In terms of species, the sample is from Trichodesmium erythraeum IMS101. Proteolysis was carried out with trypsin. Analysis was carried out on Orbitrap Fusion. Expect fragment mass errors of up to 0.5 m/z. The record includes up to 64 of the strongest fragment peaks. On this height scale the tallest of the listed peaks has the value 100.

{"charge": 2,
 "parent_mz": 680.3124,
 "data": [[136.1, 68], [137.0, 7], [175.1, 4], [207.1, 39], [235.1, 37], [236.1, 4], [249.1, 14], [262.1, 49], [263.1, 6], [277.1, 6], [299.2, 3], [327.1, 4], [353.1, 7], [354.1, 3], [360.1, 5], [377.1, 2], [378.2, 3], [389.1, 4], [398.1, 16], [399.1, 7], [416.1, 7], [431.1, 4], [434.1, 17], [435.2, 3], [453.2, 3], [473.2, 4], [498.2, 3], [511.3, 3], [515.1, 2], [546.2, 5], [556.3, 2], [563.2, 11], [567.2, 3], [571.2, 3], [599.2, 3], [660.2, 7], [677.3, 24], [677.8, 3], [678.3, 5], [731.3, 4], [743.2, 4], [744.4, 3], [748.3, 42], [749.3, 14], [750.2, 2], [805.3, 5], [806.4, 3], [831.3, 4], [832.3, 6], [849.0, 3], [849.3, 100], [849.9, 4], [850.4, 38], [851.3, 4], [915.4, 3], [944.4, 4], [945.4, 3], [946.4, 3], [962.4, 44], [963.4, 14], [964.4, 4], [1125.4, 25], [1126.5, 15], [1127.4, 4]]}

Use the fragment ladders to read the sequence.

At charge 2+, a precursor m/z of 680.3124 gives a neutral mass of 1358.610 Da.

y ions, from the C-terminus, starting at water plus a proton (19.018):
y1 175.1: +156.1 = R
y2 262.1: +87.0 = S
y3 377.1: +115.0 = D
y4 434.1: +57.0 = G
y5 563.2: +129.1 = E
y6 677.3: +114.1 = N
y7 748.3: +71.0 = A
y8 849.3: +101.0 = T
y9 962.4: +113.1 = L/I
y10 1125.4: +163.0 = Y
Intact peptide (MH+) less the final y ion: 234.2 = a gap that may be A + Y, or F + S, or H + P, or M(+15.99) + S (this step gives no order)

b-ion ladder, read starting at the N-terminus, from a single proton (1.007):
b2 235.1: +234.1 = a gap that may be A + Y, or F + S, or H + P, or M(+15.99) + S (this step gives no order)
b3 398.1: +163.0 = Y
b4 511.3: +113.2 = L/I

The steps fix [234.1]YLTANEGDSR, where a mass stands for residues that they leave open. Each L may be isoleucine.

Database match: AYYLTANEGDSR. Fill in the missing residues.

234.1: AY, 234.100 by calculation
Whole peptide: calculated 1358.610 Da, measured 1358.610.

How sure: 0.99
Fragment ions: {"imm. Y": 136.1, "y1": 175.1, "a2": 207.1, "b2": 235.1, "y2": 262.1, "y3-NH3": 360.1, "y3": 377.1, "b3": 398.1, "y4": 434.1, "y4 M+1": 435.2, "b4": 511.3, "y5-NH3": 546.2, "y5": 563.2, "y6-NH3": 660.2, "y6": 677.3, "y7-NH3": 731.3, "y7": 748.3, "y7 M+1": 749.3, "y8-H2O": 831.3, "y8-NH3": 832.3, "y8": 849.3, "y9-H2O": 944.4, "y9": 962.4, "y9 M+1": 963.4, "y10": 1125.4, "y10 M+1": 1126.5}